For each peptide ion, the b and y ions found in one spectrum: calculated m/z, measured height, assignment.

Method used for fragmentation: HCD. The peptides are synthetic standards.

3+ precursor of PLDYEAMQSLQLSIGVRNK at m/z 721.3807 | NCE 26
211.144|0.27 [b2+]
326.171|0.27 [b3+]
573.347|0.09 [y5+]
689.314|0.18 [b6+]
737.414|0.09 [y13++]
772.932|0.36 [y14++]
773.463|0.45 [y7+]
837.454|0.27 [y15++]
886.547|0.09 [y8+]
918.985|0.36 [y16++]
976.499|1.00 [y17++]
1033.041|0.27 [y18++]

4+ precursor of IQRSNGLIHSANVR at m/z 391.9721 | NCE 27
175.119|0.04 [y1+]
328.677|0.03 [b6++]
342.183|0.26 [y6++]
388.230|0.05 [y3+]
398.725|0.06 [y7++]
431.234|0.01 [b12+++]
441.913|0.12 [y12+++]
459.267|0.11 [y4+]
483.778|0.04 [y9++]
484.599|1.00 [y13+++]
546.299|0.38 [y5+]
656.347|0.18 [b6+]
683.358|0.24 [y6+]
769.432|0.24 [b7+]
796.442|0.04 [y7+]
882.516|0.03 [b8+]

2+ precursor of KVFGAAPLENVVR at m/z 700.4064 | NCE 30
175.119|0.11 [y1+]
228.171|0.20 [b2+]
274.187|0.02 [y2+]
373.256|0.01 [y3+]
375.239|0.09 [b3+]
413.743|0.09 [y7++]
432.261|0.03 [b4+]
449.261|0.03 [y8++]
487.299|0.10 [y4+]
503.298|0.11 [b5+]
574.335|0.26 [b6+]
586.825|0.06 [y11++]
616.341|0.04 [y5+]
636.359|0.01 [y12++]
729.425|0.03 [y6+]
826.478|1.00 [y7+]
897.515|0.36 [y8+]
913.514|0.01 [b9+]
968.552|0.15 [y9+]
1025.574|0.51 [y10+]
1172.642|1.00 [y11+]
1271.711|0.22 [y12+]

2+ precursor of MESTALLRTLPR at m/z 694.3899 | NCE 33
175.119|0.33 [y1+]
261.090|0.18 [b2+]
272.172|1.00 [y2+]
348.122|0.06 [b3+]
378.248|0.03 [y6++]
385.256|0.05 [y3+]
470.309|0.06 [y8++]
486.303|0.10 [y4+]
520.207|0.04 [b5+]
520.832|0.03 [y9++]
558.808|0.05 [b10++]
564.348|0.50 [y10++]
628.870|0.03 [y11++]
755.489|0.03 [y6+]
1003.524|0.09 [b9+]
1213.661|0.08 [b11+]

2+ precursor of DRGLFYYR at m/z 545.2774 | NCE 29
175.119|0.15 [y1+]
272.135|0.04 [b2+]
338.182|0.02 [y2+]
442.241|0.01 [b4+]
487.764|1.00 [y7++]
501.246|0.05 [y3+]
589.309|0.06 [b5+]
648.314|0.09 [y4+]
752.373|0.12 [b6+]
761.398|0.03 [y5+]
818.420|0.18 [y6+]
915.436|0.08 [b7+]

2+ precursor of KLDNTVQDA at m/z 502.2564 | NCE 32
205.082|1.00 [y2+]
333.140|0.17 [y3+]
357.213|0.17 [b3+]
471.256|0.20 [b4+]
572.304|0.92 [b5+]
671.372|0.70 [b6+]
799.431|0.34 [b7+]
914.458|0.14 [b8+]

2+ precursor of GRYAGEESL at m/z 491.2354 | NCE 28
132.102|0.42 [y1+]
214.130|0.02 [b2+]
219.134|0.56 [y2+]
317.651|0.03 [b6++]
348.177|0.02 [y3+]
377.193|0.02 [b3+]
382.172|0.04 [b7++]
425.688|0.07 [b8++]
448.230|0.11 [b4+]
505.252|0.11 [b5+]
634.294|0.50 [b6+]
763.337|1.00 [b7+]
850.369|0.58 [b8+]

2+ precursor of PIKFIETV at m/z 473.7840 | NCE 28
118.086|0.50 [y1+]
211.144|0.34 [b2+]
219.134|1.00 [y2+]
339.239|0.13 [b3+]
348.177|0.03 [y3+]
364.721|0.06 [b6++]
368.716|0.04 [y6++]
415.245|0.34 [b7++]
425.258|0.13 [y7++]
461.261|0.16 [y4+]
486.307|0.17 [b4+]
599.392|0.29 [b5+]
608.329|0.26 [y5+]
728.434|0.34 [b6+]
736.424|1.00 [y6+]
829.482|0.23 [b7+]
849.508|0.20 [y7+]

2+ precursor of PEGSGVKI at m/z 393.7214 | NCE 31
132.102|0.29 [y1+]
227.103|0.68 [b2+]
260.197|1.00 [y2+]
284.124|0.51 [b3+]
359.265|0.03 [y3+]
371.156|0.24 [b4+]
416.287|0.07 [y4+]
428.178|0.43 [b5+]
503.319|0.05 [y5+]
527.246|0.31 [b6+]
560.340|0.50 [y6+]
655.341|0.07 [b7+]
689.383|0.55 [y7+]

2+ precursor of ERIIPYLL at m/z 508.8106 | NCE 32
132.102|0.18 [y1+]
245.186|0.14 [y2+]
256.663|0.02 [b4++]
286.151|0.03 [b2+]
305.190|0.12 [b5++]
386.721|0.02 [b6++]
399.235|0.04 [b3+]
505.302|0.02 [y4+]
512.319|0.37 [b4+]
609.372|0.01 [b5+]
772.435|1.00 [b6+]
885.519|0.23 [b7+]

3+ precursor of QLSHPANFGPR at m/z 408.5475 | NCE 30
136.589|0.02 [y2++]
165.100|0.02 [y3++]
175.119|0.21 [y1+]
238.634|0.02 [y4++]
242.150|0.01 [b2+]
272.172|0.41 [y2+]
295.656|0.02 [y5++]
329.193|0.75 [y3+]
379.701|0.35 [y7++]
448.230|0.59 [y8++]
476.262|0.49 [y4+]
491.746|0.02 [y9++]
548.288|0.05 [y10++]
590.305|0.80 [y5+]
661.342|0.44 [y6+]
758.394|1.00 [y7+]

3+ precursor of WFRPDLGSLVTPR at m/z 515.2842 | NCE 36
175.119|0.24 [y1+]
272.172|0.28 [y2+]
334.155|0.03 [b2+]
351.672|0.03 [b5++]
373.219|0.57 [y3+]
436.724|0.02 [b7++]
472.288|1.00 [y4+]
480.240|0.03 [b8++]
490.256|0.07 [b3+]
527.798|0.03 [y10++]
585.372|0.28 [y5+]
605.849|0.09 [y11++]
672.404|0.18 [y6+]
679.383|0.54 [y12++]
702.336|0.40 [b5+]
729.425|0.22 [y7+]
815.420|0.05 [b6+]
842.509|0.11 [y8+]
872.441|0.19 [b7+]
957.536|0.02 [y9+]
959.473|0.28 [b8+]
1054.589|0.11 [y10+]
1072.557|0.07 [b9+]